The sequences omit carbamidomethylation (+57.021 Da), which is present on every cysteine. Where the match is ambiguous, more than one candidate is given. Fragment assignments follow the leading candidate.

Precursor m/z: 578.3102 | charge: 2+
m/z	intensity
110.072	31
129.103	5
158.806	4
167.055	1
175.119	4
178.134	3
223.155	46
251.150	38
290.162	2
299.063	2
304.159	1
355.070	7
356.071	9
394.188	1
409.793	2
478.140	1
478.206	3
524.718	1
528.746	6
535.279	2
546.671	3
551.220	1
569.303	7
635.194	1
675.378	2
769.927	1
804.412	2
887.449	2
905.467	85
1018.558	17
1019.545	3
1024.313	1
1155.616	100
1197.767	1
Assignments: y1 = 175.119, y6 = 675.378, y8 = 905.467, y9 = 1018.558, b2 = 251.150, a2 = 223.155, parent-H2O++ = 569.303, parent = 1155.616, imm(H) = 110.072
Sequence: HITESVNSIR - confident, 99%
PTMs: none
Theoretical neutral mass: 1154.6044 Da
Mass error: +1.3 ppm
Explained intensity: 83%
Backbone bonds with an ion: 4 of 9
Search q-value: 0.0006
Residues the ladder does not order: T3-E4, S5-I9

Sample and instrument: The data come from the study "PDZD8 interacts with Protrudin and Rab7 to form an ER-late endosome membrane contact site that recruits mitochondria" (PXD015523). Taxonomy: Homo sapiens. The study identifies interaction partners of the ER protein PDZD8 and of Protrudin (ZFYVE27) to characterise an ER–late endosome membrane contact site. Endogenous proteins were immunoprecipitated from crosslinked HCT116 cells with anti-PDZD8 or anti-Protrudin antibodies, or without antibody as control, in three biological replicates each, and analysed by label-free mass spectrometry. Sample conditions: strain: HCT116; material: cells; treatment: DSP crosslinking; extract: immunoprecipitation, on-bead tryptic digest. The enzyme used for digestion was trypsin. Instrument used: Q Exactive Plus. Fragment peaks have been charge-reduced to 1+ wherever their charge could be determined.